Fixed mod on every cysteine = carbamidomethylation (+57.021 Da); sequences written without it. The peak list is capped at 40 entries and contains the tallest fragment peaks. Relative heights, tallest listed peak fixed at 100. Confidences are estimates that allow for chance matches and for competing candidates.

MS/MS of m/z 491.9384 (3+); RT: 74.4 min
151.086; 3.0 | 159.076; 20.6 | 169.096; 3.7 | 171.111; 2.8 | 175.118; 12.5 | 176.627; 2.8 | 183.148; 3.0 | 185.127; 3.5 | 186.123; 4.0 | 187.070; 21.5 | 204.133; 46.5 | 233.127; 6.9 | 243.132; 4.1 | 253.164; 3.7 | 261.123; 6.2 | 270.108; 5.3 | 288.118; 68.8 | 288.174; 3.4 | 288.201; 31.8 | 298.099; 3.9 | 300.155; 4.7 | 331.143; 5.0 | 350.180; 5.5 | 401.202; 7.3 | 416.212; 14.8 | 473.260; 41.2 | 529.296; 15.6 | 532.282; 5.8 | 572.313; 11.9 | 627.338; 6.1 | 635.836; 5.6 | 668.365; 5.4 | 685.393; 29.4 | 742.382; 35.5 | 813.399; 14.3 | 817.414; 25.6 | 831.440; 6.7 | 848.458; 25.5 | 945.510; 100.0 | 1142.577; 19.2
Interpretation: KTGQ[Deamidated]LPYLRPDGK [probable, 90%]
Chemical formula: C66H108N18O20
Precursor mass error: -3.6 ppm
Bond coverage: 6 of 12
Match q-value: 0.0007
Observed mass: 1472.793 Da
Stretches of unproven order: K1-Q4, R9-D11, G12-K13
Fragment assignments:
- 204.133: y2 +GK
- 572.313: y5 +RPD
- 685.393: y6 +L
- 848.458: y7 +Y
- 945.510: y8 +P
- 473.260: y8²⁺
- 416.212: b4
- 529.296: b5 +L
- 635.836: b11²⁺
- 186.123: y2-H2O
- 668.365: y6-NH3
- 159.076: TG internal
- 187.070: GQ[Deamidated] internal
- 233.127: PY-CO internal
- 243.132: Q[Deamidated]L internal
- 261.123: PY internal
- 270.108: PDG internal
- 288.118: TGQ[Deamidated] internal
- 300.155: GQ[Deamidated]L internal
- 401.202: TGQ[Deamidated]L internal
- 742.382: PYLRPD internal

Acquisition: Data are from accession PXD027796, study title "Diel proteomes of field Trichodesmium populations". Sample conditions: organism: Trichodesmium; material: colonies of mixed morphology; setting: open ocean surface, subtropical Atlantic; extract: SDS protein extract, tryptic digest. The protease here was trypsin. Source instrument: Q Exactive HF.